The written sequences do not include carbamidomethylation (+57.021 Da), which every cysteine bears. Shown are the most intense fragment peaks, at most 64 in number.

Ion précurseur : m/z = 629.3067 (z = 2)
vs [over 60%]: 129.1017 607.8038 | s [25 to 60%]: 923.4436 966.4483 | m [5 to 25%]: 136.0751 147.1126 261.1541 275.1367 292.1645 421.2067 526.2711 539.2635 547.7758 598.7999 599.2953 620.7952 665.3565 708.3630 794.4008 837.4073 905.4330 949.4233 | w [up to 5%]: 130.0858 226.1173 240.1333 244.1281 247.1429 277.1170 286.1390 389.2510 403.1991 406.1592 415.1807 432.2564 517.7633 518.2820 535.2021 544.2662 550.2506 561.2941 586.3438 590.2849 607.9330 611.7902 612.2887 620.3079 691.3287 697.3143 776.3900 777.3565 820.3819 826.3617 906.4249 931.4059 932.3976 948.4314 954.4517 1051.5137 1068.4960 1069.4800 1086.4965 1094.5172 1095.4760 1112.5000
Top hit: YKEEFEK[Carbamyl]NK
Probability: 0.90
Also possible: none
PTMs: carbamylation on K7
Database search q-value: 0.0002
From protein: LIM and SH3 domain protein 1 (LASP1, Q14847)
Neutral mass: 1256.599 Da
Residues the ladder does not order: none
Labelled peaks: [(147.1126, "y1"), (261.1541, "y2"), (432.2564, "y3"), (561.2941, "y4"), (708.3630, "y5"), (837.4073, "y6"), (966.4483, "y7"), (547.7758, "y8^2+"), (292.1645, "b2"), (421.2067, "b3"), (550.2506, "b4"), (697.3143, "b5"), (826.3617, "b6"), (129.1017, "y1-H2O"), (130.0858, "y1-NH3"), (244.1281, "y2-NH3"), (544.2662, "y4-NH3"), (691.3287, "y5-NH3"), (820.3819, "y6-NH3"), (948.4314, "y7-H2O"), (949.4233, "y7-NH3"), (539.2635, "y8-NH3^2+"), (275.1367, "b2-NH3"), (403.1991, "b3-H2O"), (620.3079, "p-H2O^2+"), (620.7952, "p-NH3^2+"), (406.1592, "internal-EEF"), (535.2021, "internal-EEFE"), (136.0751, "imm Y")]

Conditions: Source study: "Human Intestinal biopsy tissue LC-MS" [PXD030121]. The analysed material came from Homo sapiens. Sample conditions: material: colon biopsy tissue; clinical group: severe ulcerative colitis; treatment: none (no infliximab history). Enzymatic digestion was performed using trypsin. The peptide ions were fragmented by HCD; the mass spectrometer was Orbitrap Exploris 480.